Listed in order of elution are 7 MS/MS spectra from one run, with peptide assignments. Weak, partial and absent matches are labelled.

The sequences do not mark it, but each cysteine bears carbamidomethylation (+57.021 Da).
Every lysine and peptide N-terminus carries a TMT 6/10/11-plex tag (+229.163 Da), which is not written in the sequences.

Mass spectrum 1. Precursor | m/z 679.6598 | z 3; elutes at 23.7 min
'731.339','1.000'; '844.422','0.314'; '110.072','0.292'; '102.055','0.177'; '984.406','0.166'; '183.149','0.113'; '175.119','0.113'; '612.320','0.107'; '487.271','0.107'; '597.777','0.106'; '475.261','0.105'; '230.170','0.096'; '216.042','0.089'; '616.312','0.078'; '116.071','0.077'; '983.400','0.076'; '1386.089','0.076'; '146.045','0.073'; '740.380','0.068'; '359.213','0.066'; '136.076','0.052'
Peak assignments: b4 at 731.339 | b5 at 844.422 | immonium H at 110.072 | immonium E at 102.055 | y1 at 175.119 | y5 at 612.320 | b2 at 487.271 | y4 at 475.261 | cleaved tag at 230.170 | immonium Y(ph) at 216.042 | b3 at 616.312 | y7 at 983.400 | y6 at 740.380 | b1 at 359.213 | immonium Y at 136.076
Proposed peptide: EQEDLPLY[+79.9663]QHQATR, probability 0.99
Share of listed intensity explained: 82%

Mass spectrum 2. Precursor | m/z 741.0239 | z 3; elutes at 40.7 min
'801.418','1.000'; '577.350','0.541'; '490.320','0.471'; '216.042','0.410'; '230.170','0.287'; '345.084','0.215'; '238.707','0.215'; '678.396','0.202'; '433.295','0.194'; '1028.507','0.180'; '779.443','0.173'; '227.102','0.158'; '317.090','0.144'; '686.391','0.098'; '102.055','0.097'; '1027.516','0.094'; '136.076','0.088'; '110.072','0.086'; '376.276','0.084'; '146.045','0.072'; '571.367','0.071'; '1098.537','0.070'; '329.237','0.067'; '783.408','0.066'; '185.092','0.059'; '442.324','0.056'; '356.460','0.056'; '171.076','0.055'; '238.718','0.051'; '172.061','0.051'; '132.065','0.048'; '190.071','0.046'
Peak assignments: b5 at 801.418 | y4 at 577.350 | y3 at 490.320 | immonium Y(ph) at 216.042 | cleaved tag at 230.170 | internal-TY[+79.9663] at 345.084 | y5 at 678.396 | y2 at 433.295 | y6 at 779.443 | internal-PE at 227.102 | internal-TY[+79.9663]-CO at 317.090 | b4 at 686.391 | immonium E at 102.055 | b7 at 1027.516 | immonium Y at 136.076 | y1 at 376.276 | b3 at 571.367 | b8 at 1098.537 | b1 at 329.237 | b5-H2O at 783.408 | b2 at 442.324
Proposed peptide: VLEDDPEATY[+79.9663]TTSGGK, probability 0.60 or VLEDDPEAT[+79.9663]YTTSGGK, probability 0.35
Positional isomers that this scan does not fully resolve.

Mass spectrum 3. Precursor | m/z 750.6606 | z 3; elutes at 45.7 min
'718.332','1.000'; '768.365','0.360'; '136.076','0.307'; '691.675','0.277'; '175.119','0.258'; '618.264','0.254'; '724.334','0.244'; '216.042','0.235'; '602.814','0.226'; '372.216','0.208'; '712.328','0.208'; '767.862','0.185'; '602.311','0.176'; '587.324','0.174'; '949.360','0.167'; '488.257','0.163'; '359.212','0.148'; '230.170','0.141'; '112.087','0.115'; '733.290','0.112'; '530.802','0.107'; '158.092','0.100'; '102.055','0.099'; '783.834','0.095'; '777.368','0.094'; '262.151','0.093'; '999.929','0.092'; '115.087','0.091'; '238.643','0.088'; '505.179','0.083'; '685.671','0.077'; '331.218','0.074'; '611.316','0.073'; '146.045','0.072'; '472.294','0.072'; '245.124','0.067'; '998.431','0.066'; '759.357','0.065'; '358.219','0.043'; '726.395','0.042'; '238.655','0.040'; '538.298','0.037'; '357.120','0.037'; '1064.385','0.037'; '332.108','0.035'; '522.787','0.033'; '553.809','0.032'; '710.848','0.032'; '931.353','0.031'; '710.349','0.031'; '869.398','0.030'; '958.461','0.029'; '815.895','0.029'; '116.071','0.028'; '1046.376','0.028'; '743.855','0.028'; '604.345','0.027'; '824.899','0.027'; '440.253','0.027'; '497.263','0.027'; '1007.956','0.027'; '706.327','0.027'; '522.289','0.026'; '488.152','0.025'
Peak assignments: immonium Y at 136.076 | y1 at 175.119 | y4 at 618.264 | immonium Y(ph) at 216.042 | b8-H3PO4++ isotope at 602.814 | b4++ at 372.216 | b11-H3PO4++ at 767.862 | b8-H3PO4++ at 602.311 | b3 at 587.324 | y7 at 949.360 | b6-H3PO4++ at 488.257 | b1 at 359.212 | cleaved tag at 230.170 | immonium R-NH3 at 112.087 | y5 at 733.290 | y1-NH3 at 158.092 | immonium E at 102.055 | y2 at 262.151 | y3 at 505.179 | a1 at 331.218 | b2 at 472.294 | y2-NH3 at 245.124 | b4-NH3 at 726.395 | y8 at 1064.385 | internal-DSE at 332.108 | b10-H3PO4++ isotope at 710.848 | y7-H2O at 931.353 | b10-H3PO4++ at 710.349 | y8-H2O at 1046.376 | y3-NH3 at 488.152
Proposed peptide: ELDRYS[+79.9663]LDSEDLY[+79.9663]SR, probability 0.95
Share of listed intensity explained: 51%

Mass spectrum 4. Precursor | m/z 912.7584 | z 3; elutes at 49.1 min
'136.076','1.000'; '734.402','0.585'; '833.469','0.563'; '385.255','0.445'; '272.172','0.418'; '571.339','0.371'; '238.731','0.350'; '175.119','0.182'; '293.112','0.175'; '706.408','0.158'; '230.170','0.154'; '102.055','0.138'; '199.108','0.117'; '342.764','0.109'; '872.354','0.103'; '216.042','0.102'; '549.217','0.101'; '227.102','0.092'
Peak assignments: immonium Y at 136.076 | b5 at 734.402 | b6 at 833.469 | y3 at 385.255 | y2 at 272.172 | b4 at 571.339 | y1 at 175.119 | internal-YE at 293.112 | a5 at 706.408 | cleaved tag at 230.170 | immonium E at 102.055 | internal-PE-CO at 199.108 | y6 at 872.354 | immonium Y(ph) at 216.042 | y8-H2O++ at 549.217 | internal-PE at 227.102
Proposed peptide: VGQGYVYEAAQPEQDEY[+79.9663]DIPR, probability 0.80 or VGQGYVY[+79.9663]EAAQPEQDEYDIPR, probability 0.10
Positional isomers that this scan does not fully resolve.

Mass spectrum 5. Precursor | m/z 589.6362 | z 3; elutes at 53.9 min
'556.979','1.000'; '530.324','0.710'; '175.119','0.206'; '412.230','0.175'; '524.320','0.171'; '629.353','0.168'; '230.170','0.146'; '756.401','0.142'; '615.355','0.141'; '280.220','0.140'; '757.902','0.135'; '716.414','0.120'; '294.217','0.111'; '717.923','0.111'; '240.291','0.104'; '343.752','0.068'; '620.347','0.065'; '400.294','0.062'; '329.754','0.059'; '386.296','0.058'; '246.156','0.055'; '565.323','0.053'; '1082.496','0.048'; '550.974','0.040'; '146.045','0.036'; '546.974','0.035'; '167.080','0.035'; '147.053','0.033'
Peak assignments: precursor-H3PO4+++ at 556.979 | y1 at 175.119 | y4-H3PO4 at 412.230 | b6++ at 629.353 | cleaved tag at 230.170 | b1++ at 294.217 | b2++ at 343.752 | b6-H2O++ at 620.347 | b3++ at 400.294 | y2 at 246.156 | b5++ at 565.323 | y9-H3PO4 at 1082.496
Proposed peptide: KVIY[+79.9663]SQPS[+79.9663]AR, probability 0.90 or KVIYS[+79.9663]QPS[+79.9663]AR, probability 0.05
Positional isomers that this scan does not fully resolve.
Share of listed intensity explained: 51%

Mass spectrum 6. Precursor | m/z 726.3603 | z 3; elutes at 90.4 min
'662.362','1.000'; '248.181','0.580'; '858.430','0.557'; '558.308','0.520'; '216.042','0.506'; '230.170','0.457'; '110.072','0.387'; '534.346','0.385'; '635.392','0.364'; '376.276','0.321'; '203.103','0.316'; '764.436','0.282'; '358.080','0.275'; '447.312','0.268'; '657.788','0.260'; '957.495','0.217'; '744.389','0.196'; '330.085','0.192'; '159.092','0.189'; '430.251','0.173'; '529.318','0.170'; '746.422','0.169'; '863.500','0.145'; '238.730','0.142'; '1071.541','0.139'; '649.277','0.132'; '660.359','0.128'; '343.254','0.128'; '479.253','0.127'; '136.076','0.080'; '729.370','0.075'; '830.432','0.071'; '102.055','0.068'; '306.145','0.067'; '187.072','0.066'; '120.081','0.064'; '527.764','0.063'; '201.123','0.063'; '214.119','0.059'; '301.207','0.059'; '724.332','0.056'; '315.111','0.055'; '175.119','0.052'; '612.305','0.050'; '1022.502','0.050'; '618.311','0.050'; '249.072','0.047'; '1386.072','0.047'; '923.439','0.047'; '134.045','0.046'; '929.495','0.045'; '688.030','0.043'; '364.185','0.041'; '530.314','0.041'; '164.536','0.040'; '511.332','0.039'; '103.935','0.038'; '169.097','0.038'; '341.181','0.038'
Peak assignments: b5 at 858.430 | b3 at 558.308 | immonium Y(ph) at 216.042 | cleaved tag at 230.170 | y3 at 534.346 | y4 at 635.392 | y1 at 376.276 | y5 at 764.436 | y2 at 447.312 | b6 at 957.495 | b4 at 744.389 | immonium W at 159.092 | b2 at 430.251 | y5-H2O at 746.422 | y6 at 863.500 | b7 at 1071.541 | immonium Y at 136.076 | a5 at 830.432 | immonium E at 102.055 | b1 at 301.207 | a3 at 530.314
Proposed peptide: AEQWNVNY[+79.9663]VETSAK, probability 0.99
Share of listed intensity explained: 50%

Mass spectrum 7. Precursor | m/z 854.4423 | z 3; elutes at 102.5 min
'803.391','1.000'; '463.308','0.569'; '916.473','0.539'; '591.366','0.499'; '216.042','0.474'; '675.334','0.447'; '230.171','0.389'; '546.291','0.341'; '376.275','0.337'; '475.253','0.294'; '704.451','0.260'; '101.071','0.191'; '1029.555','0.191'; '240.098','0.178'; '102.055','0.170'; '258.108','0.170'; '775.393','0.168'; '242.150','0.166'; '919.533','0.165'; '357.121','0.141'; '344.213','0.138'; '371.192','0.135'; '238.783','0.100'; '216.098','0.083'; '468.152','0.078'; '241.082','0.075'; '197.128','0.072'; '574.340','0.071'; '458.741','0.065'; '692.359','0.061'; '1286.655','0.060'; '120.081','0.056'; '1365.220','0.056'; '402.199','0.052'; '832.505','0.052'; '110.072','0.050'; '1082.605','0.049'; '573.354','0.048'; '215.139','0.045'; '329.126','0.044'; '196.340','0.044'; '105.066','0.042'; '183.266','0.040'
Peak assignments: b5 at 803.391 | y2 at 463.308 | b6 at 916.473 | y3 at 591.366 | immonium Y(ph) at 216.042 | b4 at 675.334 | cleaved tag at 230.171 | b3 at 546.291 | y1 at 376.275 | b2 at 475.253 | y4 at 704.451 | immonium Q at 101.071 | b7 at 1029.555 | internal-EQ-H2O at 240.098 | immonium E at 102.055 | internal-EQ at 258.108 | a5 at 775.393 | internal-QI at 242.150 | y6 at 919.533 | internal-IY[+79.9663] at 357.121 | b1 at 344.213 | internal-EQI at 371.192 | internal-SQ at 216.098 | y3-NH3 at 574.340 | b9 at 1286.655 | y5 at 832.505 | y3-H2O at 573.354 | internal-IY[+79.9663]-CO at 329.126
Proposed peptide: NMAEQIIQEIY[+79.9663]SQIQSK, probability 0.95
Share of listed intensity explained: 89%

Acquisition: The material is from Homo sapiens. The study examines tyrosine kinase signaling networks downstream of HER2 inhibition in HER2-positive breast cancer cells, using a HER2-targeting DARPin, to look for a common adaptive response program. Phosphotyrosine peptides were enriched and quantified label-free by LC-MS. Experimental condition: material: epithelial cells; health: HER2-positive breast cancer; extract: phosphotyrosine immunoprecipitation and IMAC phosphopeptide enrichment. Digestion of the proteins employed trypsin. Fragmentation was carried out by HCD, with Q Exactive as the instrument.